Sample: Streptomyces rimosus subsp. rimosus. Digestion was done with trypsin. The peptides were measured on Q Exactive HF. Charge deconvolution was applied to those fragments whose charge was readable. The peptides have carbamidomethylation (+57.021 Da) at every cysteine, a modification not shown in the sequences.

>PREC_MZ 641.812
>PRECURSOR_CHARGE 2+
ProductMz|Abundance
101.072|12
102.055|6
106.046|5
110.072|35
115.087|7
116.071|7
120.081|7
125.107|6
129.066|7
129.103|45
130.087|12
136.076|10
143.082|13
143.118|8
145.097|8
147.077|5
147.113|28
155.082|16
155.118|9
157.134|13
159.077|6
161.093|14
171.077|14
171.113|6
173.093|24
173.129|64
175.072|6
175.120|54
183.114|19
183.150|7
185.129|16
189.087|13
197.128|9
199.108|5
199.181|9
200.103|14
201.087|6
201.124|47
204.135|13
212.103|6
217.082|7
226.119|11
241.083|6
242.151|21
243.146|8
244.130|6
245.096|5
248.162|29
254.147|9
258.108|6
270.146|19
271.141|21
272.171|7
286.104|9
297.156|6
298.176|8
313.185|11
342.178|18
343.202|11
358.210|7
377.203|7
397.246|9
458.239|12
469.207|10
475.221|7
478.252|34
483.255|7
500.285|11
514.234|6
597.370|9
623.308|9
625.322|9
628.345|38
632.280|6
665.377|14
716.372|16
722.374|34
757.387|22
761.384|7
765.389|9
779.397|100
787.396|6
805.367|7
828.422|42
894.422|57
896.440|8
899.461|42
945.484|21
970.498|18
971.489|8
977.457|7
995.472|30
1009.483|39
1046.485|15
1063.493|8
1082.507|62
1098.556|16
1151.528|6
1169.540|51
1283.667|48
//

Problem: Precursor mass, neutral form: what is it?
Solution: Neutral mass: 1281.609 Da; formula: (m/z − 1.00728) × 2.

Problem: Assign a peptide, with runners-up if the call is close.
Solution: LSSTDGPFTETK (prob. 0.99)

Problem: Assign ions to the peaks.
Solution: y1 147.113, y2 248.162, y3 377.203, y4 478.252, y5 625.322, y6 722.374, y7 779.397, y8 894.422, y9 995.472, y10 1082.507, y11 1169.540, b2 201.124, b8 805.367, y1-H2O 129.103, y1-NH3 130.087, y7-H2O 761.384, y9-H2O 977.457, y11-H2O 1151.528, b2-H2O 183.114, b3-H2O 270.146, a2 173.129, internal-PFTE 475.221, Imm-E 102.055, Imm-F 120.081

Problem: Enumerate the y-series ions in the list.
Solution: y1, y2, y3, y4, y5, y6, y7, y8, y9, y10 and y11.

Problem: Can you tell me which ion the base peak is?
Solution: m/z 779.397, ion y7, the last 7 residues (GPFTETK), charge 1+.

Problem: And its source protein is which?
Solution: YCII-related domain protein (SRIMR7_06885, A0ABY3YVQ8), residues 63 to 74.

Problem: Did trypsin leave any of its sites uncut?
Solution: There are none.